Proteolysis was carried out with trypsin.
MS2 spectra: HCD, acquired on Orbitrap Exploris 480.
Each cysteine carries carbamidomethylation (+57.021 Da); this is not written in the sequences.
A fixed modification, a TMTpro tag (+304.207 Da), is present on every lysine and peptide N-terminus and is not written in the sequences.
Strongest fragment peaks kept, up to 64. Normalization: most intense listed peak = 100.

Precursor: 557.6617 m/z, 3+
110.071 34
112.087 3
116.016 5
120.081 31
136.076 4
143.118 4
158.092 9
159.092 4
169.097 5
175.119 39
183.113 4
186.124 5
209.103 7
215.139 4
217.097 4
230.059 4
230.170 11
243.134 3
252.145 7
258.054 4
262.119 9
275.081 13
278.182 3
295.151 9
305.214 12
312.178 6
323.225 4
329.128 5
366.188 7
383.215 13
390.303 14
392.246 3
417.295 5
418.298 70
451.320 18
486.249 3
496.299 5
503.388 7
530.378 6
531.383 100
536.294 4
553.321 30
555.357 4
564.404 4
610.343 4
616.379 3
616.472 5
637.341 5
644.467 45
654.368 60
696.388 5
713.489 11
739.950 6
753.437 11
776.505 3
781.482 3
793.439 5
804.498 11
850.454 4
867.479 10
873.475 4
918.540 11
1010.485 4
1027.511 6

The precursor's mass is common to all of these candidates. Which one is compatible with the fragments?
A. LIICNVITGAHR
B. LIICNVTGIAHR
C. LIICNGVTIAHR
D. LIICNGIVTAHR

Choice B (LIICNVTGIAHR).

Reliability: firm, 99%
Marked peaks: 110.071 [immonium H]; 112.087 [immonium R-NH3]; 158.092 [y1-NH3]; 175.119 [y1]; 209.103 [int(AH)]; 275.081 [int(CN)]; 295.151 [y2-NH3]; 305.214 [intact tag]; 312.178 [y2]; 366.188 [y3-NH3]; 383.215 [y3]; 390.303 [a1]; 418.298 [b1]; 496.299 [y4]; 503.388 [a2]; 531.383 [b2]; 536.294 [y5-NH3]; 553.321 [y5]; 616.472 [a3]; 637.341 [y6-NH3]; 644.467 [b3]; 654.368 [y6]; 753.437 [y7]; 776.505 [a4]; 804.498 [b4]; 850.454 [y8-NH3]; 867.479 [y8]; 918.540 [b5]; 1010.485 [y9-NH3]; 1027.511 [y9]